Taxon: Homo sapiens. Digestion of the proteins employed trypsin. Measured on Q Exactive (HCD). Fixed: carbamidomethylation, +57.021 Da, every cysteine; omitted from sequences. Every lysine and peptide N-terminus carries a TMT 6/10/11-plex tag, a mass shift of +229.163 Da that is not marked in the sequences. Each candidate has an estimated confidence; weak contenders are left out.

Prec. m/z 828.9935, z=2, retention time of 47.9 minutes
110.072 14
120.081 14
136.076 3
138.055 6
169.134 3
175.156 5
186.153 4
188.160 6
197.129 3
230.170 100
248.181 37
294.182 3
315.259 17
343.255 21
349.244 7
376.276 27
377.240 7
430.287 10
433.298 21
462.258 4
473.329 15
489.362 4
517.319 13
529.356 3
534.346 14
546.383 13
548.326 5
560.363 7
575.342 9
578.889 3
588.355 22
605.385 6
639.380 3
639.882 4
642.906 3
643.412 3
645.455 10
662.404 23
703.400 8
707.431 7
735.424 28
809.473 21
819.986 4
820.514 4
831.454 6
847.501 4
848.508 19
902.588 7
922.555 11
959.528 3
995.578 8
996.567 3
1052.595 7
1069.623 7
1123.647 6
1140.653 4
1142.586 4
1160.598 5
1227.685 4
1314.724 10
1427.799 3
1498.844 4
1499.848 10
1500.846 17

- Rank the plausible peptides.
  ISSAFLFGATGK
Confidence: 99%

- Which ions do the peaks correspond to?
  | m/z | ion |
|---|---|
| 230.170 | intact tag |
| 735.424 | b5 |
| 376.276 | y1 |
| 662.404 | y5 |
| 588.355 | b4 |
| 343.255 | b1 |
| 433.298 | y2 |
| 809.473 | y6 |
| 848.508 | b6 |
| 315.259 | a1 |
| 120.081 | imm F |
| 534.346 | y3 |
| 517.319 | b3 |
| 922.555 | y7 |
| 1314.724 | y11 |
| 430.287 | b2 |
| 995.578 | b7 |
| 707.431 | a5 |
| 560.363 | a4 |
| 1052.595 | b8 |
| 1069.623 | y8 |
| 605.385 | y4 |
| 820.514 | a6 |
| 1140.653 | y9 |
| 1227.685 | y10 |
| 819.986 | prec-H2O^2 |

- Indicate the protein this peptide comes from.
  Amine oxidase [copper-containing] 3 (AOC3, Q16853), residues 495 to 506.